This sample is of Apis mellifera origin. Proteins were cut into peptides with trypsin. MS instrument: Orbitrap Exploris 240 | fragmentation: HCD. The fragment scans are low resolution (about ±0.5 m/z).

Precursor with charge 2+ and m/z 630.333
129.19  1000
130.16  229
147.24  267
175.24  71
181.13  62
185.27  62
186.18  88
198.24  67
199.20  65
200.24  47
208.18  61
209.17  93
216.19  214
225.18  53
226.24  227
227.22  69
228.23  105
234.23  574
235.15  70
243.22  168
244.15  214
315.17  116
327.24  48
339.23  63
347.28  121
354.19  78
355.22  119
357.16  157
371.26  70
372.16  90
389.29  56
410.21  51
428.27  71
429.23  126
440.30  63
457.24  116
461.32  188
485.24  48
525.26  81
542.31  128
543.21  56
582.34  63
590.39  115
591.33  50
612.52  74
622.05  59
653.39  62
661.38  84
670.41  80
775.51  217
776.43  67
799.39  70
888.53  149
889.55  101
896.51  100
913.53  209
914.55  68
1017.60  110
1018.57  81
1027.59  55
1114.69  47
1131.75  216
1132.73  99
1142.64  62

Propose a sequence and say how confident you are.
#1 KNEINAENISK	99%

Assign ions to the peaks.
y1 = 147.24, y2 = 234.23, y3 = 347.28, y4 = 461.32, y5 = 590.39, y6 = 661.38, y7 = 775.51, y8 = 888.53, y9 = 1017.60, y10 = 1131.75, b2 = 243.22, b3 = 372.16, b4 = 485.24, b6 = 670.41, b7 = 799.39, b8 = 913.53, y1-H2O = 129.19, y2-H2O = 216.19, y10-NH3 = 1114.69, b2-H2O = 225.18, b2-NH3 = 226.24, b3-H2O = 354.19, b3-NH3 = 355.22, b5-NH3 = 582.34, b6-NH3 = 653.39, b8-NH3 = 896.51, y5 iso1 = 591.33, y7 iso1 = 776.43, y8 iso1 = 889.55, b8 iso1 = 914.55, y9 iso1 = 1018.57, y10 iso1 = 1132.73

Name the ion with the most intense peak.
The peak at m/z 129.19 is assigned to y1-H2O, which represents the last residue (K), charge 1+ after loss of water.

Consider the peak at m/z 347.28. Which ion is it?
m/z 347.28 is assigned as y3, that is, the last 3 residues (ISK), charge 1+.

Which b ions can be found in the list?
b2, b3, b4, b6, b7 and b8.